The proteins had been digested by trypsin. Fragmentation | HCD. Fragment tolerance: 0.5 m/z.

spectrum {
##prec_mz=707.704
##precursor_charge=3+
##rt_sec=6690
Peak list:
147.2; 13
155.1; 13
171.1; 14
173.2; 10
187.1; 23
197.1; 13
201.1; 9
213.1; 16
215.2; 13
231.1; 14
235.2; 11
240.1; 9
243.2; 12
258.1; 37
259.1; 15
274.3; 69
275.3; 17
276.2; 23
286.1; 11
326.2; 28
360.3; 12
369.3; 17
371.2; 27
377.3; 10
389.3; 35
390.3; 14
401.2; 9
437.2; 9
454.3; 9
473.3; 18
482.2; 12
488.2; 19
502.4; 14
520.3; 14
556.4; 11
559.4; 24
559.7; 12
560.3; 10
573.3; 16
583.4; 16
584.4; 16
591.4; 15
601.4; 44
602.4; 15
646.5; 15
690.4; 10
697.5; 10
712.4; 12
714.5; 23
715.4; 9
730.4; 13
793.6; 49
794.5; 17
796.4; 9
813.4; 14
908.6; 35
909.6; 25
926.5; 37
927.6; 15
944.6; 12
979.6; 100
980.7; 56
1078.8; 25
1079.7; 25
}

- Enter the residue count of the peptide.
  19 residues.

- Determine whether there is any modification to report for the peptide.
  Negative.

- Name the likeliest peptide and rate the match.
  ITEEQLETVVADFSGLLEK (very strong)

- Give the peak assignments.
  y1 = 147.2, b2 = 215.2, y2 = 276.2, b3-H2O = 326.2, y3 = 389.3, b4 = 473.3, y4 = 502.4, y5 = 559.4, b5-H2O = 583.4, b5-NH3 = 584.4, b5 = 601.4, b5 M+1 = 602.4, y6 = 646.5, b6-NH3 = 697.5, b6 = 714.5, b6 M+1 = 715.4, y7 = 793.6, y7 M+1 = 794.5, y8 = 908.6, y8 M+1 = 909.6, b8-H2O = 926.5, b8-H2O M+1 = 927.6, b8 = 944.6, y9 = 979.6, y9 M+1 = 980.7, y10 = 1078.8

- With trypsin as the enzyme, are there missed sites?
  None.

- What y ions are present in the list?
  y1, y2, y3, y4, y5, y6, y7, y8, y9 and y10.